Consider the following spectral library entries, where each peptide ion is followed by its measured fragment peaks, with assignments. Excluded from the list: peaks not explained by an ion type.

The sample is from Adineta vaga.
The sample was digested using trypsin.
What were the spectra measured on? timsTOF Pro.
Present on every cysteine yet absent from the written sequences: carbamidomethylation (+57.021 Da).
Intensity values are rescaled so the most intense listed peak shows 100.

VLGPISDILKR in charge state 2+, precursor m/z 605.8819
  268.166;3 LGP internal
  270.180;3 b(3)
  303.211;4 y(2)
  399.268;2 y(3)-NH3
  413.207;2 PISD internal
  416.299;7 y(3)
  422.762;4 y(7)++
  462.288;2 y(8)-H2O++
  471.292;49 y(8)++
  499.805;89 y(9)++
  529.385;31 y(4)
  556.347;34 y(10)++
  644.409;21 y(5)
  713.432;7 y(6)-H2O
  714.420;3 y(6)-NH3
  731.442;100 y(6)
  844.527;28 y(7)
  923.574;3 y(8)-H2O
  941.578;27 y(8)
  980.596;2 y(9)-H2O
  981.582;8 y(9)-NH3
  998.598;73 y(9)
  1111.686;8 y(10)
ID confidence: firm

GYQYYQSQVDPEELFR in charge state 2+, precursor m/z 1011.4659
  321.157;7 a(3)
  349.154;35 b(3)
  435.274;6 y(3)
  455.190;6 YQY internal
  484.221;10 a(4)
  512.212;29 b(4)
  647.282;19 a(5)
  675.277;32 b(5)
  693.357;8 y(5)
  786.311;7 b(6)-NH3
  790.409;100 y(6)
  803.337;38 b(6)
  837.385;5 y(13)++
  837.890;8 y(13)++ M+1
  890.365;6 b(7)
  901.426;7 y(14)++
  905.439;63 y(7)
  1002.456;10 precursor-H2O++
  1002.949;21 precursor-NH3++
  1004.502;60 y(8)
  1018.430;10 b(8)
  1115.534;8 y(9)-NH3
  1117.492;21 b(9)
  1132.564;11 y(9)
  1219.586;18 y(10)
  1347.658;14 y(11)
  1510.722;8 y(12)
ID confidence: firm